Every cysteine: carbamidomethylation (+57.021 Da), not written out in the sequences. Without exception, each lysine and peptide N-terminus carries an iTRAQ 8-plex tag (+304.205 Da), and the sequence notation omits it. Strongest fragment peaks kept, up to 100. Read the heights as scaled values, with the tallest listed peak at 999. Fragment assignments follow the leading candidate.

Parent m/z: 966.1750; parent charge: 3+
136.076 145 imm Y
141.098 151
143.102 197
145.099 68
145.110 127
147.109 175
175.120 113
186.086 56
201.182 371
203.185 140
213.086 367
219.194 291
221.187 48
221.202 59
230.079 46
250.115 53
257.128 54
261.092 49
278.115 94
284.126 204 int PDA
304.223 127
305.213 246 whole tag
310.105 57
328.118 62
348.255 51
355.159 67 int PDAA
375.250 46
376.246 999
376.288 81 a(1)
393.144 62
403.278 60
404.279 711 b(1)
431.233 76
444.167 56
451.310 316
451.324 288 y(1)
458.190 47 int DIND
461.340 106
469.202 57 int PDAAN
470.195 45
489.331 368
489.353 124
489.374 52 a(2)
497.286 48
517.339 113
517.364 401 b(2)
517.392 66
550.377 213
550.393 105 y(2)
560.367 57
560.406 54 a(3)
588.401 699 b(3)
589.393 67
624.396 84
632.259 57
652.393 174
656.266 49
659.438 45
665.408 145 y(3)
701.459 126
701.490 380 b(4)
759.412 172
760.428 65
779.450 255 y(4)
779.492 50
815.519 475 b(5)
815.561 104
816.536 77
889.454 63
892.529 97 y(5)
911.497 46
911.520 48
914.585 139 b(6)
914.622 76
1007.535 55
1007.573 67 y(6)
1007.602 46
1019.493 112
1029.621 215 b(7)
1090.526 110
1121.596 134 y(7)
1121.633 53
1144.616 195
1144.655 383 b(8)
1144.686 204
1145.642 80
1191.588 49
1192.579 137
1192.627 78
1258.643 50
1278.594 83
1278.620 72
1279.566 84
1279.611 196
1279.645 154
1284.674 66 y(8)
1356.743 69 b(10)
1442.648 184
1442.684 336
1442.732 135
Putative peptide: VIAINVDDPDAANYNDINDVK (almost certain)
Molecular formula: C112[13C]14H202N32[15N]2O43
Error: -1.5 ppm
Explained intensity: 38%
Cleavages seen: 17 of 20
Protein match: inorganic diphosphatase (PPA1, A0ABI7YW96)
Protein positions: 156-176
Neutral mass: 2895.503 Da

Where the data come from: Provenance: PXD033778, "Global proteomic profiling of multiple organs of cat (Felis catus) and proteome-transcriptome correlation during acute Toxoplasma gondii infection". In terms of species, the sample is from Felis catus. Experimental condition: time: 7 days post-infection. Digestion of the proteins employed trypsin. Instrument = TripleTOF 5600.